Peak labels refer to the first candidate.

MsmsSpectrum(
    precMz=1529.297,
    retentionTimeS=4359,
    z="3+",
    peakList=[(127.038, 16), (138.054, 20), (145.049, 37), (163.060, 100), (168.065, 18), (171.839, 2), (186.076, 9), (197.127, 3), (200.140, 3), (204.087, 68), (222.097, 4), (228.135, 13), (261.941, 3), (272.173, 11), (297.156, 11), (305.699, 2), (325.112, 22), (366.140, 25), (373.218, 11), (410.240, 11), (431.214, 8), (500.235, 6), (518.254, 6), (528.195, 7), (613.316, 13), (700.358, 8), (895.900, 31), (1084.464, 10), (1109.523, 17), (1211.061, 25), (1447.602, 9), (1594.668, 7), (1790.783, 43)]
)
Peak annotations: 138.054 is oxonium HexNAc fragment, 168.065 is oxonium HexNAc-2H2O, 186.076 is oxonium HexNAc-H2O, 197.127 is int. PV, 200.140 is a2, 204.087 is oxonium HexNAc, 228.135 is b2, 272.173 is y2, 297.156 is b3-H2O, 366.140 is oxonium HexHexNAc, 373.218 is y3, 410.240 is b4-H2O, 528.195 is oxonium Hex2HexNAc, 895.900 is y15++, 1084.464 is y9, 1109.523 is Y0++, 1211.061 is Y1++, 1447.602 is y12, 1594.668 is y13, 1790.783 is y15
Ranked matches:
  NLSIPVFFSEYGC[Methylthio]NEVTPR, glycosylated (about 2368 Da of glycan, composition uncertain) - 0.90
Neutral mass: 4584.869 Da

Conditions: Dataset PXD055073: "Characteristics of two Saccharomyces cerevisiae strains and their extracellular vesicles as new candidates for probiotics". The sample originates from Saccharomyces cerevisiae. Experimental condition: material: extracellular vesicles. The peptides come from proteins digested with trypsin. Acquisition was done on Q Exactive.